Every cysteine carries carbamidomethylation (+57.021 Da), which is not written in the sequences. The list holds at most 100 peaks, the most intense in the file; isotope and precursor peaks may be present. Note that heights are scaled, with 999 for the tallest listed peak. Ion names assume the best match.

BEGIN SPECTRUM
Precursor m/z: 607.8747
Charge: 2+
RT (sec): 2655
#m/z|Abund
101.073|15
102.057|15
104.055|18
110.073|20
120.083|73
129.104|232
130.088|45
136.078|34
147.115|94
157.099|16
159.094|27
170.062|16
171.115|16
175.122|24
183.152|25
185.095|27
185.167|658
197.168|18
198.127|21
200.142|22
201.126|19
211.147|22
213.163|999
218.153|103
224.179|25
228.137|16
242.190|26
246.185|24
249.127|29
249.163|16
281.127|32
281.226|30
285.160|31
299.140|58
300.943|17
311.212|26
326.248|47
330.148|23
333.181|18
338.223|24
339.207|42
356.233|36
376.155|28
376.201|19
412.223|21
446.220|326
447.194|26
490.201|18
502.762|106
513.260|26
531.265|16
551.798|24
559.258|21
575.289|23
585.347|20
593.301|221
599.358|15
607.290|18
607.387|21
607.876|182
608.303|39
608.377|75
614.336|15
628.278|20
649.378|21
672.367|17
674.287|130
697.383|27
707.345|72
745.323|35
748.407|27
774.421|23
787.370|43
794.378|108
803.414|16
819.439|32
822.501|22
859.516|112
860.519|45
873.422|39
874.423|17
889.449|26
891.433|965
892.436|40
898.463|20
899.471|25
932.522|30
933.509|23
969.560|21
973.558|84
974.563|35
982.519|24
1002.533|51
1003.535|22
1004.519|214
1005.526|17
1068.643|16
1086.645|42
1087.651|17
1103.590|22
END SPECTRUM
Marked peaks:
ion	m/z
Q immonium	101.073
F immonium	120.083
y1-H2O	129.104
y1-NH3	130.088
y1	147.115
b2-H2O	224.179
b2	242.190
y2	246.185
b3-H2O	338.223
b3-NH3	339.207
b3	356.233
prec-NH3++	599.358
prec++	607.876
prec++ M+1	608.377
y5	649.378
b7	822.501
y7	859.516
y7 M+1	860.519
b8	969.560
y8	973.558
y8 M+1	974.563
b9	1068.643
y9	1086.645
y9 M+1	1087.651
Best match: KLNPIQQFVK (prob. 0.90)
Mods: none
Theoretical neutral mass: 1213.7183 Da
Error: +13.6 ppm
Bond coverage: 7 of 9
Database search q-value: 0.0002
Source protein: protein-N(pi)-phosphohistidine--sucrose phosphotransferase (RAK27_02515, A0AAW9JMA3)
Position in protein: 98-107
Precursor neutral mass: 1213.735 Da
Stretches of unproven order: P4-I5
Likely co-fragmented peptide: IVIPSNPYDAK/2 at m/z 608.84, with b2 213.163, y2 218.153, b3 326.248, y3 333.181, y5 593.301, y6 707.345, y7 794.378, y8 891.433, y9 1004.519, y10 1103.590

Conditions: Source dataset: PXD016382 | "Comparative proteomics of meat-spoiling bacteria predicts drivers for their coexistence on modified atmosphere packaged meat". Conditions of this sample: material: bacterial cells; medium: meat simulation medium; time: exponential growth phase. Digested with trypsin. How were the spectra acquired? On Q Exactive HF-X, using HCD.